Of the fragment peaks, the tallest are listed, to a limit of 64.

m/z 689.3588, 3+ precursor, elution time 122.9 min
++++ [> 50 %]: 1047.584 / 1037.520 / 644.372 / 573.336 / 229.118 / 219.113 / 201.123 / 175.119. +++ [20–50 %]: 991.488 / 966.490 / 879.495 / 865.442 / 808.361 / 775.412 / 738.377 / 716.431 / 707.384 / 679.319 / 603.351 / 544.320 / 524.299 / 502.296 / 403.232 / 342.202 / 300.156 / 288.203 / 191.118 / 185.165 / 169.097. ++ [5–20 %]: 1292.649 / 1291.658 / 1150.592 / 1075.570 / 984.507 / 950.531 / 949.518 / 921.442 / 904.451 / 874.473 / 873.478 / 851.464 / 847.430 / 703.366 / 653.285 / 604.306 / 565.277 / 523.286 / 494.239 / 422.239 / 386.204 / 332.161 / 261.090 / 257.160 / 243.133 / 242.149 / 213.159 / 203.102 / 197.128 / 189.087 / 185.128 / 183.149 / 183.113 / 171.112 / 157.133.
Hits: {"VLGEVHETPLSEMAAVLDR": "very strong, 99%"}
Monoisotopic mass: 2065.0514 Da
Mass error: +1.5 ppm
Bonds covered: 10 of 18
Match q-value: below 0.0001
Species: Ruegeria pomeroyi
Precursor neutral mass: 2065.055 Da
Residues whose order the peaks leave open: V1-L2, G3-T8, P9-L10, L17-D18
Fragment annotation:
  175.12 y1
  403.23 y3
  502.30 y4
  573.34 y5
  644.37 y6
  775.41 y7
  904.45 y8
  991.49 y9
  213.16 b2
  865.44 b8
  1075.57 b10
  1291.66 b12
  386.20 y3-NH3
  847.43 b8-H2O
  185.17 a2
  242.15 internal AAV
  300.16 internal LGE
Apparently also in the isolation window: AFLPAYLSLVER (2+), giving b2 219.11, y6 716.43, y7 879.50, y8 950.53, y9 1047.58

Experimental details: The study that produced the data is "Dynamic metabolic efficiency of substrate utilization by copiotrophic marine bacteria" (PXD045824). The study's record names Alteromonas macleodii and Ruegeria pomeroyi DSS-3. Recorded for this sample: strain: DSS-3; material: cells; medium: acetate. Enzyme: trypsin. Acquisition was done on Orbitrap Fusion.